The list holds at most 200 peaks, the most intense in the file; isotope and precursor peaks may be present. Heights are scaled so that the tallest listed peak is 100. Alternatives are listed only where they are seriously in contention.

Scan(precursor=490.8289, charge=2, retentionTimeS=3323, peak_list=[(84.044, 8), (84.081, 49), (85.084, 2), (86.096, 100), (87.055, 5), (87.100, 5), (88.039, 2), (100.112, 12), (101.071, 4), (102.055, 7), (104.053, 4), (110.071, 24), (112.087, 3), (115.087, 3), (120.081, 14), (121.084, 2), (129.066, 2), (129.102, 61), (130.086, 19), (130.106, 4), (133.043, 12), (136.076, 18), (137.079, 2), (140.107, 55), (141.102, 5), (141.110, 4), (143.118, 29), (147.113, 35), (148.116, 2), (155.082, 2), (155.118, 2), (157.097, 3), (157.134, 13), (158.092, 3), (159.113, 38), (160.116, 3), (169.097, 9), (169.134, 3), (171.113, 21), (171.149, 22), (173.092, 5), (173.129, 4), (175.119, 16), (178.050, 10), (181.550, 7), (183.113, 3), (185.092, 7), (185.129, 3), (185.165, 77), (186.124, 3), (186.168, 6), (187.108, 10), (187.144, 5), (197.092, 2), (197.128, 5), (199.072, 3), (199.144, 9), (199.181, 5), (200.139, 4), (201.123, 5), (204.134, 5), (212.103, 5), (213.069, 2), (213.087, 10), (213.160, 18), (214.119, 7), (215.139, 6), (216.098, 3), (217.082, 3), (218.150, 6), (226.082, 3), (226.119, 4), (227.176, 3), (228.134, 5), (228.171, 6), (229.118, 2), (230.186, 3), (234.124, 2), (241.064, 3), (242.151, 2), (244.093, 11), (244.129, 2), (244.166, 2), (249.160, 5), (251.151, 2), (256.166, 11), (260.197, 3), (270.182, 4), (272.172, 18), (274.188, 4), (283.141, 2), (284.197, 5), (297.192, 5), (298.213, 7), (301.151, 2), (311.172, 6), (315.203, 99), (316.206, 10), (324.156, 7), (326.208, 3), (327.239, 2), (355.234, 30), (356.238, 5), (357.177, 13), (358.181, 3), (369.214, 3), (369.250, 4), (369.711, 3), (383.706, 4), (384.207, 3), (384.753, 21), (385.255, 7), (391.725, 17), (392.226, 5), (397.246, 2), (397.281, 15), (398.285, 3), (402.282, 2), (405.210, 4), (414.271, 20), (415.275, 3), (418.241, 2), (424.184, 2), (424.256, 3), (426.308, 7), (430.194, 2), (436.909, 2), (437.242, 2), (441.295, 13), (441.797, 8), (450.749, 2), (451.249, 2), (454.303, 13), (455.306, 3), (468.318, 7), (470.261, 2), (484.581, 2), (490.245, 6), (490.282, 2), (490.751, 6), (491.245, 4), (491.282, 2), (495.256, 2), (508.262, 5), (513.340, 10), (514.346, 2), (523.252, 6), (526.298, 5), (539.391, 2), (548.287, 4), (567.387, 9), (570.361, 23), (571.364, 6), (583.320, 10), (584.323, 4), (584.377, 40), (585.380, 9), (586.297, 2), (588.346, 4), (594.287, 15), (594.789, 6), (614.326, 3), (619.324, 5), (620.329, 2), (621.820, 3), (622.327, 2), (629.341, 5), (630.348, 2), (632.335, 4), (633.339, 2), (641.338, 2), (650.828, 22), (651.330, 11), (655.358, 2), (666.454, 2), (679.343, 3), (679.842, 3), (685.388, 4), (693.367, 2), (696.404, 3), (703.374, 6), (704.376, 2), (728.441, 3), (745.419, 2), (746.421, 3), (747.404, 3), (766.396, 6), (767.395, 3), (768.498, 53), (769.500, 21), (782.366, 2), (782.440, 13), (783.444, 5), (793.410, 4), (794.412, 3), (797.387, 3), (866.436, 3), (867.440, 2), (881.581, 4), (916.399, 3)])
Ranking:
1. VIK[Propionyl]AVVPAK	90%
Mods: propionylation on K3
Chemical formula: C47H85N11O11
Precursor mass error: +0.2 ppm
Intensity explained: 47%
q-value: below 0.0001
From protein: S-adenosylmethionine synthase isoform type-2 (MAT2A, P31153)
Position in protein: 226-234
Taxon: Homo sapiens
Observed mass: 979.643 Da
Order taken from the database: none
Peaks accounted for:
  84.081 immonium K-NH3
  85.084 immonium K-NH3 13C
  86.096 immonium L/I
  87.100 immonium L/I 13C
  129.102 y1-H2O+
  130.086 y1-NH3+
  130.106 y1-H2O+ 13C
  147.113 y1+
  148.116 y1+ 13C
  185.165 a2+
  186.168 a2+ 13C
  200.139 y2-H2O+
  201.123 y2-NH3+
  213.160 b2+
  218.150 y2+
  270.182 int(AVV)
  284.197 b5++
  297.192 y3-H2O+
  315.203 y3+
  316.206 y3+ 13C
  355.234 int(K[Propionyl]AV)
  356.238 int(K[Propionyl]AV) 13C
  369.250 int(IK[Propionyl]A)
  384.753 y7++
  385.255 y7++ 13C
  397.246 y4-NH3+
  397.281 b3+
  398.285 b3+ 13C
  414.271 y4+
  415.275 y4+ 13C
  441.295 y8++
  441.797 y8++ 13C
  454.303 int(K[Propionyl]AVV)
  455.306 int(K[Propionyl]AVV) 13C
  468.318 b4+
  513.340 y5+
  514.346 y5+ 13C
  539.391 a5+
  567.387 b5+
  584.377 y6+
  585.380 y6+ 13C
  666.454 b6+
  768.498 y7+
  769.500 y7+ 13C
  881.581 y8+

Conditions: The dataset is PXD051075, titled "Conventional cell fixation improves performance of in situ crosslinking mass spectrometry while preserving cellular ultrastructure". The study's record names Escherichia coli and Homo sapiens. Proteolysis: trypsin. MS/MS on Orbitrap Eclipse, fragmentation by HCD.